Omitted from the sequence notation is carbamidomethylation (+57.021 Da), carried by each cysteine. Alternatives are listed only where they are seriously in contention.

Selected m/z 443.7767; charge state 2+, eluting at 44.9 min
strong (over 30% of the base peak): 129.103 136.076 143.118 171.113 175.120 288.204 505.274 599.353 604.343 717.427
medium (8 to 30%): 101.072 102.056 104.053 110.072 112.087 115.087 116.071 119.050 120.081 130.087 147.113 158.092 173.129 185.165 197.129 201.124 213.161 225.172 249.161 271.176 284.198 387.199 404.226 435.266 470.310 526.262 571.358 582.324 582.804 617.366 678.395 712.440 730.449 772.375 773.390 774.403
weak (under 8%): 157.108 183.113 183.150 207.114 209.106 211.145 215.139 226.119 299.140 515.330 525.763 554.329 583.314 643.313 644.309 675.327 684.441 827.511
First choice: RLTVELR
Confidence: secure
Mods: none; Calculated mass: 885.5396 Da; Explained intensity: 31%; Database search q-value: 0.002; Neutral mass: 885.539 Da; Specificity: one end was not made by the enzyme
Ions assigned: [(288.204, "y2"), (599.353, "b5"), (175.120, "y1"), (435.266, "prec-NH3++"), (571.358, "a5"), (730.449, "y6"), (158.092, "y1-NH3"), (617.366, "y5"), (582.324, "b5-NH3"), (102.056, "imm. E"), (112.087, "imm. R-NH3"), (271.176, "y2-NH3"), (470.310, "b4"), (712.440, "b6"), (157.108, "y1-H2O"), (684.441, "a6")]

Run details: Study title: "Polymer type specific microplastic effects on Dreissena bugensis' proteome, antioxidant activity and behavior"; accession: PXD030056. Species sampled: Dreissena rostriformis bugensis. Experimental condition: material: digestive gland. Protease used: trypsin. Instrument = Q Exactive HF-X.